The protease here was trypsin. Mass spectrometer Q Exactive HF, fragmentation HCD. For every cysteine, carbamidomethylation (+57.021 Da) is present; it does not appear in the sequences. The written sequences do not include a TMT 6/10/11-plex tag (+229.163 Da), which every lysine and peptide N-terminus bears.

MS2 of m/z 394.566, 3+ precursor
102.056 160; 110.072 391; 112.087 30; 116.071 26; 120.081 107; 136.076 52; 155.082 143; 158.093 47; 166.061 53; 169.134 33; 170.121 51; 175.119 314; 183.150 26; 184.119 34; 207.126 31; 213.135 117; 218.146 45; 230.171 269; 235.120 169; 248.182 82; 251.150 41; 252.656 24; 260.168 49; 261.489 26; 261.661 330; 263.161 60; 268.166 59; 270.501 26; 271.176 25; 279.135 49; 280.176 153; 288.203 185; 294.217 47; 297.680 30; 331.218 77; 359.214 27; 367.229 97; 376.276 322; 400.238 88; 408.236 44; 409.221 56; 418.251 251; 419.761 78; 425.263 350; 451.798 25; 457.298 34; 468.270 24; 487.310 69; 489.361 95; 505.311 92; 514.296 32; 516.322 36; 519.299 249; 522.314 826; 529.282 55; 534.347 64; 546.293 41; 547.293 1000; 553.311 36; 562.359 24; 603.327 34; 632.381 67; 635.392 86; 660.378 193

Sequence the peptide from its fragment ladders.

Taking the precursor at m/z 394.566 with its charge of 3+, we get a neutral mass of 1180.676 Da.

Take water plus a proton (19.018) as the start and read the y series from the C-terminus:
y1 175.119: +156.101 = R
y2 288.203: +113.084 = L/I
y3 425.263: +137.060 = H
y4 522.314: +97.051 = P
Last y -> MH+ (whole peptide): 659.37 = an unresolved gap

Reading from the N-terminal end, the b series starts at a proton (1.007):
b1 331.218: +330.211 = T with the terminal +229.16
b2 418.251: +87.033 = S
b3 547.293: +129.042 = E
b4 660.378: +113.085 = L/I

The peptide in the match is TSELPHLR, at 1180.677 Da by calculation. The masses do not tell L from I, so that choice is not read from the ladders.

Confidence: almost certain, 99%
Explained peaks: 102.056 imm E; 110.072 imm H; 112.087 imm R-NH3; 158.093 y1-NH3; 175.119 y1; 207.126 int(PH-CO); 213.135 y3++; 230.171 cleaved tag; 235.120 int(PH); 251.150 int(HL); 261.661 y4++; 271.176 y2-NH3; 288.203 y2; 331.218 b1; 400.238 b2-H2O; 408.236 y3-NH3; 418.251 b2; 425.263 y3; 519.299 a3; 522.314 y4; 529.282 b3-H2O; 547.293 b3; 632.381 a4; 660.378 b4